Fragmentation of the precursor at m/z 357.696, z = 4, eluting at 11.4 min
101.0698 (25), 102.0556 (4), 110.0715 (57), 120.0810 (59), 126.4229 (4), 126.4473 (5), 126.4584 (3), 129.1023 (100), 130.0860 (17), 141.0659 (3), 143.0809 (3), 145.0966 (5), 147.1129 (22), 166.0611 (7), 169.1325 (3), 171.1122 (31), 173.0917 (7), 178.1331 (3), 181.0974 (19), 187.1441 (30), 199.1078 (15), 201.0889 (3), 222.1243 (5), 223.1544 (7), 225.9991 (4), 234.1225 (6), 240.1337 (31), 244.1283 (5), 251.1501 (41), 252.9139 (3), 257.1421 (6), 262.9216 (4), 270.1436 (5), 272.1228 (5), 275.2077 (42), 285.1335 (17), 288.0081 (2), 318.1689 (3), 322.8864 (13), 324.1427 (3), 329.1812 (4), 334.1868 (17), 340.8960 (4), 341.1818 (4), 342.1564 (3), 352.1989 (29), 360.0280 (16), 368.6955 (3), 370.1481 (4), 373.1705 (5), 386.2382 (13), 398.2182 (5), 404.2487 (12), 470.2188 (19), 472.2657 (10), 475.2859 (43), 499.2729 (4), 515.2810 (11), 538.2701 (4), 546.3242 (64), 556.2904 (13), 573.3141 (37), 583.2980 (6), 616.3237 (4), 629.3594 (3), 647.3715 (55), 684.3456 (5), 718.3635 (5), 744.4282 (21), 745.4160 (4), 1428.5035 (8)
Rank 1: TLHFGQPTAAEKK [almost certain]
Chemical formula: C64H102N18O19; Calculated monoisotopic mass: 1426.7569 Da; Matched intensity: 78%; Bond coverage: 10 of 12; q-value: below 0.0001; Protein: Probable Xaa-Pro aminopeptidase P (SMACR_08089, A0A8S8ZKU6); Residues the ladder does not order: T1-H3
Interpreted peaks:
| m/z | ion |
|---|---|
| 101.0698 | Imm-Q |
| 102.0556 | Imm-E |
| 110.0715 | Imm-H |
| 120.0810 | Imm-F |
| 129.1023 | y1-H2O |
| 130.0860 | y1-NH3 |
| 143.0809 | int AA |
| 145.0966 | int TA-CO |
| 147.1129 | y1 |
| 171.1122 | int PT-CO |
| 173.0917 | int TA |
| 181.0974 | int PT-H2O |
| 187.1441 | a2 |
| 199.1078 | int PT |
| 201.0889 | int AE |
| 223.1544 | int LH-CO |
| 244.1283 | int TAA |
| 251.1501 | int LH |
| 257.1421 | int HF-CO |
| 270.1436 | int PTA |
| 272.1228 | int AAE |
| 275.2077 | y2 |
| 285.1335 | int HF |
| 329.1812 | int AEK |
| 334.1868 | b3-H2O |
| 341.1818 | int PTAA |
| 342.1564 | int HFG |
| 352.1989 | b3 |
| 373.1705 | int TAAE |
| 386.2382 | y3-H2O |
| 398.2182 | int LHF |
| 404.2487 | y3 |
| 475.2859 | y4 |
| 499.2729 | b4 |
| 538.2701 | b5-H2O |
| 546.3242 | y5 |
| 556.2904 | b5 |
| 629.3594 | y6-H2O |
| 647.3715 | y6 |
| 684.3456 | b6 |
| 744.4282 | y7 |

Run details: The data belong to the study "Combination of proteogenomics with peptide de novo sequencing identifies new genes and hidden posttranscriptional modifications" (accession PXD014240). The sample is from Sordaria macrospora. Enzymatic digestion was performed using trypsin.